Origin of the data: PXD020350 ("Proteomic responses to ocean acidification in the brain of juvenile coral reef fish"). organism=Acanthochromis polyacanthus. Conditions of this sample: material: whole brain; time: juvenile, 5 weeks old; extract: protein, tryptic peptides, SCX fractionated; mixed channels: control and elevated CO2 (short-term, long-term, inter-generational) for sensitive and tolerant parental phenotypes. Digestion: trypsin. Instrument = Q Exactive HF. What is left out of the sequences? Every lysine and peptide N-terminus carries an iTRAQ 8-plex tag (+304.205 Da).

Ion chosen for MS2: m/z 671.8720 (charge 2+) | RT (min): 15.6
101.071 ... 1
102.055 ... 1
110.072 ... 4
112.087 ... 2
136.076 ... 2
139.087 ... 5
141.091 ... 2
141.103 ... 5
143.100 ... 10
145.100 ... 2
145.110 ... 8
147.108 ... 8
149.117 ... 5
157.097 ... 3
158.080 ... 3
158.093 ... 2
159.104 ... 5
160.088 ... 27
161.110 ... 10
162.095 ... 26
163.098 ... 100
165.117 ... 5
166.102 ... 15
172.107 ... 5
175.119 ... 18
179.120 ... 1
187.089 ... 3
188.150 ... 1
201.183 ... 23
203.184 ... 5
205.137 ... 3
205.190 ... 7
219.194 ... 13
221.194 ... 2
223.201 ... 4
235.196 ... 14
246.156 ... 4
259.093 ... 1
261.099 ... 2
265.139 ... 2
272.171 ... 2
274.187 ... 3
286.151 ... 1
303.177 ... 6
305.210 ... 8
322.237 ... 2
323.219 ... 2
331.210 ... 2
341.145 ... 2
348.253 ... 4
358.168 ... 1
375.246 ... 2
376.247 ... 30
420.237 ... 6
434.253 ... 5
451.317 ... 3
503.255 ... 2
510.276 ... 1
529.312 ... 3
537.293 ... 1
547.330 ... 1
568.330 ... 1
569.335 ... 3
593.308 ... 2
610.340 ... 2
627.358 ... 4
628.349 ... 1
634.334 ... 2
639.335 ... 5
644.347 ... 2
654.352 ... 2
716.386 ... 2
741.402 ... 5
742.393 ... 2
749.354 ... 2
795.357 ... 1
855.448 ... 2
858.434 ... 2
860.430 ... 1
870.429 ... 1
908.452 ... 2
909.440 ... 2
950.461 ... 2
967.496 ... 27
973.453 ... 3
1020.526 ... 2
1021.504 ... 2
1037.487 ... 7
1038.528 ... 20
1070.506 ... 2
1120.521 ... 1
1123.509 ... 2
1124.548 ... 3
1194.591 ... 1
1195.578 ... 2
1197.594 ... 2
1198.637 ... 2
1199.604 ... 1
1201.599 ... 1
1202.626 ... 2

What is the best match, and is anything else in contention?
APENPLNQR
Chance of being right: 99%

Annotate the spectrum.
101.071 [imm. Q] | 102.055 [imm. E] | 112.087 [imm. R-17] | 158.093 [y1-17] | 175.119 [y1] | 286.151 [y2-17] | 303.177 [y2] | 305.210 [cleaved tag] | 348.253 [a1] | 376.247 [b1] | 627.358 [y5] | 716.386 [b4] | 741.402 [y6] | 950.461 [y8-17] | 967.496 [y8]